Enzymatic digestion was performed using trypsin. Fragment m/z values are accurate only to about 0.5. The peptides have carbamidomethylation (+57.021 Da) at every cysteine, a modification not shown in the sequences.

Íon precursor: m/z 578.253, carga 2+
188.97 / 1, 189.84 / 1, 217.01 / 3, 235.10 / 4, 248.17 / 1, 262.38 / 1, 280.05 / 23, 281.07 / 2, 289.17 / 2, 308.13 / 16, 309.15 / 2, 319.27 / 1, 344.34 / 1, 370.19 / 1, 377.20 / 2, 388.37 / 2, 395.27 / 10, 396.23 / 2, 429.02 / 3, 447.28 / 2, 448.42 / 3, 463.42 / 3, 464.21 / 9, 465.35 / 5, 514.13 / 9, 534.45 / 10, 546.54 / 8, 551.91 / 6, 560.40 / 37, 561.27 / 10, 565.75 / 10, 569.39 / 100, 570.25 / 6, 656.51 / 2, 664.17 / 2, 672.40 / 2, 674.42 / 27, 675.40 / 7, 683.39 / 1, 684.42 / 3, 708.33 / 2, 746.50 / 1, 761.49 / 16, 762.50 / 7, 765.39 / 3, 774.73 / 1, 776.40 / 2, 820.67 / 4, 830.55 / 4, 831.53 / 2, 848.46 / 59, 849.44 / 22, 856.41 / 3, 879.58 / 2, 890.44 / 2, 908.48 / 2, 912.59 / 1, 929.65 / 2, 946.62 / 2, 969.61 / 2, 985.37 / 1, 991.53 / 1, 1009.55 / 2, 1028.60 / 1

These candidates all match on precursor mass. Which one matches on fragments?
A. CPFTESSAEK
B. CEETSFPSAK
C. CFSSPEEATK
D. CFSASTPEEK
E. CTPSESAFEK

CFSSPEEATK, choice C.

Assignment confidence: 99%
Annotated peaks:
* 569.39 = prec-18^2+
* 848.46 = y8
* 560.40 = y5-17
* 674.42 = y6
* 849.44 = y8 M+1
* 308.13 = b2
* 761.49 = y7
* 395.27 = b3
* 464.21 = b4-18
* 762.50 = y7 M+1
* 675.40 = y6 M+1
* 830.55 = y8-18
* 448.42 = y4
* 708.33 = b6
* 396.23 = b3 M+1
* 908.48 = b8
* 319.27 = y3